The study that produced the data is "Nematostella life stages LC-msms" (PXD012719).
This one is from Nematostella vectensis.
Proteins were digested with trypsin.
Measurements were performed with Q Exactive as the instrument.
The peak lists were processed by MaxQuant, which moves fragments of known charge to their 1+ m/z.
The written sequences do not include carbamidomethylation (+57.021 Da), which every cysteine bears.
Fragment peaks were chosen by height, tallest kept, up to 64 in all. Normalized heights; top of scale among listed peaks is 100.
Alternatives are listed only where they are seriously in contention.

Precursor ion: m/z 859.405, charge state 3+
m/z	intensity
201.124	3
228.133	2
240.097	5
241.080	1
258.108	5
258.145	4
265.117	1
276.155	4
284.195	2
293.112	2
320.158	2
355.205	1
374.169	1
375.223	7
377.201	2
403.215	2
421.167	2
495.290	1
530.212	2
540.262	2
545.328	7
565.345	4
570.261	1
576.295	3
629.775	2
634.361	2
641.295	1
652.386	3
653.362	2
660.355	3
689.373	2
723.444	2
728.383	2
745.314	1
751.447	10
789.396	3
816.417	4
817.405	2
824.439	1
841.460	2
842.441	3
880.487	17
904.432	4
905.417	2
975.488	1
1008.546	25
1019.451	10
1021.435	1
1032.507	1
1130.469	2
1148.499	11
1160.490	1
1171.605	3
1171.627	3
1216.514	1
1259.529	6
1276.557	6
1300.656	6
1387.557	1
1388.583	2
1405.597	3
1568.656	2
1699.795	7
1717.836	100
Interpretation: TPRPISVEQYEQEDDEDGLVEK [99%]
Mods: none
Elemental formula: C109H170N28O44
Calculated monoisotopic mass: 2575.1926 Da
Backbone bonds with an ion: 15 of 21
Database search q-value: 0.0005
Protein match: RRM domain-containing protein (NEMVEDRAFT_v1g112507, A7SBS2)
Protein's organism: Nematostella vectensis
Observed mass: 2575.193 Da
Labelled peaks: 201.124 [int. IS], 240.097 [int. EQ-18], 258.108 [int. EQ], 258.145 [y(2)-18], 265.117 [int. YE-28], 276.155 [y(2)], 293.112 [int. YE], 355.205 [b(3)], 375.223 [y(3)], 545.328 [y(5)], 565.345 [b(5)], 629.775 [y(11)-18^2+], 634.361 [b(6)-18], 660.355 [y(6)], 751.447 [b(7)], 789.396 [y(7)], 880.487 [b(8)], 904.432 [y(8)], 1008.546 [b(9)], 1019.451 [y(9)], 1148.499 [y(10)], 1171.605 [b(10)], 1259.529 [y(11)-17], 1276.557 [y(11)], 1300.656 [b(11)], 1388.583 [y(12)-17], 1405.597 [y(12)], 1568.656 [y(13)]